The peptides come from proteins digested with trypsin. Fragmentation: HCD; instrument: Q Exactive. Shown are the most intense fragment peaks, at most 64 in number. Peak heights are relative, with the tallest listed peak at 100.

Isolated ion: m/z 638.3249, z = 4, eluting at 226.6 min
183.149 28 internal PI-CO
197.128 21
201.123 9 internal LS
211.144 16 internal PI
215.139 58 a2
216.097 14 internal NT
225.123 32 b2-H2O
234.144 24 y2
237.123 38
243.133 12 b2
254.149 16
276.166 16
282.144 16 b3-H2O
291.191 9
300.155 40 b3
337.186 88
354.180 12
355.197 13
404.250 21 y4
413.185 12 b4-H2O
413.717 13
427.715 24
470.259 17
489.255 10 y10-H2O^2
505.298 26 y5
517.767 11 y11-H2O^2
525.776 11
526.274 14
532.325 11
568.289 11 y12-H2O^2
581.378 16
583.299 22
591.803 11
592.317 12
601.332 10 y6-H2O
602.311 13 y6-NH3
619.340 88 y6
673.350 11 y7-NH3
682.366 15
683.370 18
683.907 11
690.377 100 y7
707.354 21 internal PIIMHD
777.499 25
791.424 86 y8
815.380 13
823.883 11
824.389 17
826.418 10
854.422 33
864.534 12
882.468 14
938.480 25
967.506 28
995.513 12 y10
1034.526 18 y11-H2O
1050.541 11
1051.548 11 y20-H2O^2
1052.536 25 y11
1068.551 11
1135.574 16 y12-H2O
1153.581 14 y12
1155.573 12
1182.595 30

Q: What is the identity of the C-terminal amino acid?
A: Lysine, K.

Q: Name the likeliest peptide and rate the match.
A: ELGMPIIMHDFITGGFTANTGLSK
Est. probability: 99%

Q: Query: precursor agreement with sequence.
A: By calculation the m/z is 638.3237, which means an error of +1.8 ppm.

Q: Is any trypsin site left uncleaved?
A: None.